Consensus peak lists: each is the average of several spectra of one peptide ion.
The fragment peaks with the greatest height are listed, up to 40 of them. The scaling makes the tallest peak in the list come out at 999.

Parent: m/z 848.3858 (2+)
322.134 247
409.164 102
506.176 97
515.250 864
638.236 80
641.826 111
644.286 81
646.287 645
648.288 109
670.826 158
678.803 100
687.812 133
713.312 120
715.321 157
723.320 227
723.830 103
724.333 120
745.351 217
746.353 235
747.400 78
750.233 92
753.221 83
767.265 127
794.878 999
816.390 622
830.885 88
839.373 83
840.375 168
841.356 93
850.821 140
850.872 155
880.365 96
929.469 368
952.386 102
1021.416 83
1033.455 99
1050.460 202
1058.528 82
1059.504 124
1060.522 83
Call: SYASN(+0.98)NELAVMPQDR
How sure: 0.80
Next best: SYASNN(+0.98)ELAVMPQDR (0.15)
Same sequence; the site is what is uncertain.
Peaks accounted for, taking the likeliest candidate:
322.134 247 b3
409.164 102 b4
506.176 97 b5-H2O
515.250 864 y4
638.236 80 b6
641.826 111 none
644.286 81 y11++
646.287 645 y5
648.288 109 none
670.826 158 none
678.803 100 y12-H2O++
687.812 133 y12++
713.312 120 none
715.321 157 none
723.320 227 y13++
723.830 103 y13++ isotope
724.333 120 y13++ 2nd isotope
745.351 217 y6
746.353 235 none
747.400 78 none
750.233 92 b7-NH3
753.221 83 none
767.265 127 b7
794.878 999 none
816.390 622 y7
830.885 88 none
839.373 83 parent-H2O++
840.375 168 none
841.356 93 none
850.821 140 none
850.872 155 none
880.365 96 b8
929.469 368 y8
952.386 102 none
1021.416 83 none
1033.455 99 b10-NH3
1050.460 202 b10
1058.528 82 y9
1059.504 124 none
1060.522 83 none

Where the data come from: Species: Zea mays. The method of fragmentation was CID.